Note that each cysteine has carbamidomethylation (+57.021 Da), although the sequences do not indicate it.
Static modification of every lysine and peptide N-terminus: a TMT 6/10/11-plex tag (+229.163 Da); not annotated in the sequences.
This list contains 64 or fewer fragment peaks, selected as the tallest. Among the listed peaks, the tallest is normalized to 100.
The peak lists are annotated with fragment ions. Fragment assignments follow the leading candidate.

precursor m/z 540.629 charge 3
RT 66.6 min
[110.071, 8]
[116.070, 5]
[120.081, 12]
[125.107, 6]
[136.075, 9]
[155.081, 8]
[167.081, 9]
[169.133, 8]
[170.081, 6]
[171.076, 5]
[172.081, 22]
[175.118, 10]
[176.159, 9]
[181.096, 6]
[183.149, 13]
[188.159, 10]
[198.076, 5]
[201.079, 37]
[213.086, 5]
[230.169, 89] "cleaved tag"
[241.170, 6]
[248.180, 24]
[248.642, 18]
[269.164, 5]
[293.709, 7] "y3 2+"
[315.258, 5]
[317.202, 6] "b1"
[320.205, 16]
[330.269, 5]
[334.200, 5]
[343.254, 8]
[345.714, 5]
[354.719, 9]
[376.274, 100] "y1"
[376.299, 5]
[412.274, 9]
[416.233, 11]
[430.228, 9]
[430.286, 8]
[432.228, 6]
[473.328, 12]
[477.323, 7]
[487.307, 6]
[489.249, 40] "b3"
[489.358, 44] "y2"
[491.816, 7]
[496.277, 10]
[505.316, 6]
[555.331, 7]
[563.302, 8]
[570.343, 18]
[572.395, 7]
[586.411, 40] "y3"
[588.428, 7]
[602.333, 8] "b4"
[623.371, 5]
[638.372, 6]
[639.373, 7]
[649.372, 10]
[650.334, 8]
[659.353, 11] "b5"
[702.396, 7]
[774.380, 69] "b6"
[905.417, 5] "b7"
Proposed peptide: SGDLGDMEPLK
Match probability: 0.99
Modifications: only the fixed ones
Calculated mass: 1618.8642 Da
Explained intensity: 46%
Bonds covered: 9 of 10
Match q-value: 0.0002
From protein: Catenin delta-1 (CTNND1, O60716)

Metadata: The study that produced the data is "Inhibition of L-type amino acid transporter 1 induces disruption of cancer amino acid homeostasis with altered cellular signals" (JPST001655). This sample is of Homo sapiens origin. Recorded for this sample: material: biliary tract cancer cells; strain: KKU-213; time: 30 min; extract: Fe(III)-IMAC phosphopeptide enrichment. The sample was digested using trypsin. Spectrometer: Q Exactive.